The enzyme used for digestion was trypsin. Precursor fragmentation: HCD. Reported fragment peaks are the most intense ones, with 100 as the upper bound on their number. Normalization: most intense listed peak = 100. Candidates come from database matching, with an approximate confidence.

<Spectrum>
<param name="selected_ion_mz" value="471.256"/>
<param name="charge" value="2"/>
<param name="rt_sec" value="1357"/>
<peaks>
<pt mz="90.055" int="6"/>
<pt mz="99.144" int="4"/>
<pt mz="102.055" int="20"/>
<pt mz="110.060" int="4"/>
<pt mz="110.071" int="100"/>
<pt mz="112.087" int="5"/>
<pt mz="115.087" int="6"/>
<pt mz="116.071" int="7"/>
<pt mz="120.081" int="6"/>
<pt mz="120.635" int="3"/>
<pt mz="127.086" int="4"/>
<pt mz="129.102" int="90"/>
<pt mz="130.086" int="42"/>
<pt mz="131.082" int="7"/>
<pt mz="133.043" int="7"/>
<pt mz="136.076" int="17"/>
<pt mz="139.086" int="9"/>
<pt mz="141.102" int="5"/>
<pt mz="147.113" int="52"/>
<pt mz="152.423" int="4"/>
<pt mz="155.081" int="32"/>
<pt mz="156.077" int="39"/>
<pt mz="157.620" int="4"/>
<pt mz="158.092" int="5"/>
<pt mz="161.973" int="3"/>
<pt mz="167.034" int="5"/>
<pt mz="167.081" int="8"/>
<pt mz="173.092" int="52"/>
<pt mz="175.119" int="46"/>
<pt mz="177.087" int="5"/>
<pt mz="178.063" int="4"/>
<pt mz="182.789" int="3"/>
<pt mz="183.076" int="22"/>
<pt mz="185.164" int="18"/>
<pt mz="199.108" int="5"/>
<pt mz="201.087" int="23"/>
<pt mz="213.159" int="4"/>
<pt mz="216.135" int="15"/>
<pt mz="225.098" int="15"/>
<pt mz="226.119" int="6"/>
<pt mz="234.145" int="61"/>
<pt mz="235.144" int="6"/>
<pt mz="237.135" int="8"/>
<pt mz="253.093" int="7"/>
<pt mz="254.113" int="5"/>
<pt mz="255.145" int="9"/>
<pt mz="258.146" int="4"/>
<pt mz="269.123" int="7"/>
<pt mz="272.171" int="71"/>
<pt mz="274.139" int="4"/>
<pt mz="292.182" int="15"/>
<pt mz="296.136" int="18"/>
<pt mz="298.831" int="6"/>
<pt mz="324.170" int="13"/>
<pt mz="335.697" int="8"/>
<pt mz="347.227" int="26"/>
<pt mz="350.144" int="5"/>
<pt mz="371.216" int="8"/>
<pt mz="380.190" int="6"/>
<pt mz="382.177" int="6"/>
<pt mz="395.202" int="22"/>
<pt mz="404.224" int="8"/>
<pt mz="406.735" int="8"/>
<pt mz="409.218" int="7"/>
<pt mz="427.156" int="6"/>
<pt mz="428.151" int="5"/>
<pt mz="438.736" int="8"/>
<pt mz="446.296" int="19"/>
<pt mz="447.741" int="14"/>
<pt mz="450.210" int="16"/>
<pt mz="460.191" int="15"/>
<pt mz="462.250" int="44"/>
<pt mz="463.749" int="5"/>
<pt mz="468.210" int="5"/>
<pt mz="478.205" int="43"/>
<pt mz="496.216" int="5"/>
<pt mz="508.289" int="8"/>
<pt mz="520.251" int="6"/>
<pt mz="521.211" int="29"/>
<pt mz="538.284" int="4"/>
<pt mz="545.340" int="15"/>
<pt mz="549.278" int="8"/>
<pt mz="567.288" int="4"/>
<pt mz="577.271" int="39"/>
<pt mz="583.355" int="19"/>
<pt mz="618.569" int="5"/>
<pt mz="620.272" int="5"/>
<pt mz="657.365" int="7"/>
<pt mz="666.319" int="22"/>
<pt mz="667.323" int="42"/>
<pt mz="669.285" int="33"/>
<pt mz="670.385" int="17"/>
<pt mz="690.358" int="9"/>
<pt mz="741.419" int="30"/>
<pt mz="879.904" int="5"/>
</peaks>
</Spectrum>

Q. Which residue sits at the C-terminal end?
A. The residue is lysine (K).

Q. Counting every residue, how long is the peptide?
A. Residues: 9.

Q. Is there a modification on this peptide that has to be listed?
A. No reportable modification.

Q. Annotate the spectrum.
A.
a1: 102.055
Imm-H: 110.071
y1-18: 129.102
y1-17: 130.086
y1: 147.113
a2: 173.092
b2-18: 183.076
internal VL-28: 185.164
b2: 201.087
internal VL: 213.159
y2-18: 216.135
internal SH: 225.098
y2: 234.145
internal HV: 237.135
b3-18: 254.113
y5(2+): 292.182
internal ASH: 296.136
y6(2+): 335.697
y3: 347.227
y7(2+): 371.216
internal ASHV: 395.202
y8(2+): 406.735
y4: 446.296
p-18(2+): 462.250
b5-18: 478.205
b5: 496.216
b6-18: 577.271
y5: 583.355
y6: 670.385
b7-18: 690.358
y7: 741.419

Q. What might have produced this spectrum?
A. EAASHVLSK
Confidence: 99%
Other possibilities: -

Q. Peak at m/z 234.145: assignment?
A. m/z 234.145 represents y2, namely the last 2 residues (SK), charge 1+.

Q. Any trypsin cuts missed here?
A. No, none.

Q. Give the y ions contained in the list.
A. y1, y2, y3, y4, y5, y6, y7 and y8.

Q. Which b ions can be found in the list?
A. b2 and b5.